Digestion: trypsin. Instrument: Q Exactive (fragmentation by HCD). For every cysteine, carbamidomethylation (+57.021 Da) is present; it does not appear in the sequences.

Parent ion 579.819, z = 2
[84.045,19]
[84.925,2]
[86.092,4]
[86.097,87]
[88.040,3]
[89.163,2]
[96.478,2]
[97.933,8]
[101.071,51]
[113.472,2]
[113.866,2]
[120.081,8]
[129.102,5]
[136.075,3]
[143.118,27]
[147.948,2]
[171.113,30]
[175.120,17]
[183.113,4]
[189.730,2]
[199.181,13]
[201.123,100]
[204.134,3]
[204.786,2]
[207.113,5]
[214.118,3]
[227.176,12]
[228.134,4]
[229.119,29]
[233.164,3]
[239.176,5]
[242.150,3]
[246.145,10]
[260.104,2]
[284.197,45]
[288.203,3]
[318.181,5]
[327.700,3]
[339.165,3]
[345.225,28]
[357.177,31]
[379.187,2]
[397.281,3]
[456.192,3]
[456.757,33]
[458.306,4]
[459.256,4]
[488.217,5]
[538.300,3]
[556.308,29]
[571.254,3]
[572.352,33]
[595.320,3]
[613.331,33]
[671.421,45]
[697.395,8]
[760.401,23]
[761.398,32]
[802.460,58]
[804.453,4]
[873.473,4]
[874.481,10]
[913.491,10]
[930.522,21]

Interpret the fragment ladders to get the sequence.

Given a precursor m/z of 579.819 and a charge of 2+, the neutral mass equals 1157.623 Da.

We read the y series from the C-terminus, starting from water plus a proton (19.018):
y1 175.120: +156.102 = R
y2 288.203: +113.083 = L/I
y3 345.225: +57.022 = G
y4 458.306: +113.081 = L/I
y5 572.352: +114.046 = N
y6 671.421: +99.069 = V
y7 802.460: +131.039 = M
y8 930.522: +128.062 = Q
Last y ion to whole peptide (MH+): 228.11 = a gap that fits D + L/I, or E + V, or M + P (order open)

b series, read from the N-terminus, starting from a proton (1.007):
b2 229.119: +228.112 = a gap that fits D + L/I, or E + V, or M + P (order open)
b3 357.177: +128.058 = Q
b4 488.217: +131.040 = M

From these steps alone: <228.112>QMVNLGLR. Any L could be I.

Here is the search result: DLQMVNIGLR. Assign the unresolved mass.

Gap 228.112 -> DL (228.111)
The peptide's calculated mass is 1157.623 Da.

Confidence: 0.99
Peaks accounted for:
  84.045 imm. Q-NH3
  86.097 imm. L/I
  88.040 a1
  101.071 imm. Q
  143.118 int. IG-CO
  171.113 int. IG
  175.120 y1
  201.123 a2
  214.118 int. VN
  228.134 int. NI
  229.119 b2
  242.150 int. LQ
  260.104 int. QM
  284.197 int. IGL
  288.203 y2
  327.700 y6-NH3++
  339.165 b3-H2O
  345.225 y3
  357.177 b3
  458.306 y4
  488.217 b4
  572.352 y5
  671.421 y6
  802.460 y7
  913.491 y8-NH3
  930.522 y8